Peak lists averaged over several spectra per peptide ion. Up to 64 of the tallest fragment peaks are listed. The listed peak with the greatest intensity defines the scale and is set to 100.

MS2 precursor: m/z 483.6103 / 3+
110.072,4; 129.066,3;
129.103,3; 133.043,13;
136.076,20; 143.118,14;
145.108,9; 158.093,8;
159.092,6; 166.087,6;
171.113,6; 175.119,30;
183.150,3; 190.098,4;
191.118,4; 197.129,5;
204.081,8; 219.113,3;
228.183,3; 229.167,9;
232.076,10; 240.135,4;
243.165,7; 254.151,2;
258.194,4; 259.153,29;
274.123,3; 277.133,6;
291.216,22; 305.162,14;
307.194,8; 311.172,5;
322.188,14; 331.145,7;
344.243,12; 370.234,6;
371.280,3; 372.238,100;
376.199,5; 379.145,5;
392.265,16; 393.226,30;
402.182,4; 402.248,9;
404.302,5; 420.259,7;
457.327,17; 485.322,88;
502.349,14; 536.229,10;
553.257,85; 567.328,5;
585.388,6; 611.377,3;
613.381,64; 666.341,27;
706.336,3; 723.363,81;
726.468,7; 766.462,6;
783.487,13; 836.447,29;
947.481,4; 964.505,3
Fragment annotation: y1 +R = 175.12; y2 +F = 322.19; y3 +A = 393.23; y4 +C[Carbamidomethyl] = 553.26; y4^2 = 277.13; y5 +L = 666.34; y6 +G = 723.36; y7 +L = 836.45; y8 +Q = 964.51; b1 +[iTRAQ4plex]-N = 259.15; b2 +L = 372.24; b3 +I = 485.32; b4 +Q = 613.38; b5 +L = 726.47; b6 +G = 783.49; y1-NH3 = 158.09; y2-NH3 = 305.16; y3-NH3 = 376.20; y4-NH3 = 536.23; y6-NH3 = 706.34; y8-NH3 = 947.48; b6-NH3 = 766.46; a2 = 344.24; a3 = 457.33; a4 = 585.39; internal LG-CO = 143.12; internal LG = 171.11; internal AF-CO = 191.12; internal C[Carbamidomethyl]A-CO = 204.08; internal AF = 219.11; internal C[Carbamidomethyl]A = 232.08; internal LC[Carbamidomethyl] = 274.12; internal GLC[Carbamidomethyl] = 331.15; internal C[Carbamidomethyl]AF = 379.15; internal GLC[Carbamidomethyl]A = 402.18; imm C(cam) = 133.04; cleaved tag = 145.11
Shortlist:
- [iTRAQ4plex]-NLIQLGLC[Carbamidomethyl]AFR, probability 0.99
Chemical formula: C62[13C]3H109N18[15N]O16S
Monoisotopic mass: 1447.8091 Da

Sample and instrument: The sample analysed here came from Plasmodium falciparum. The data were collected using HCD fragmentation.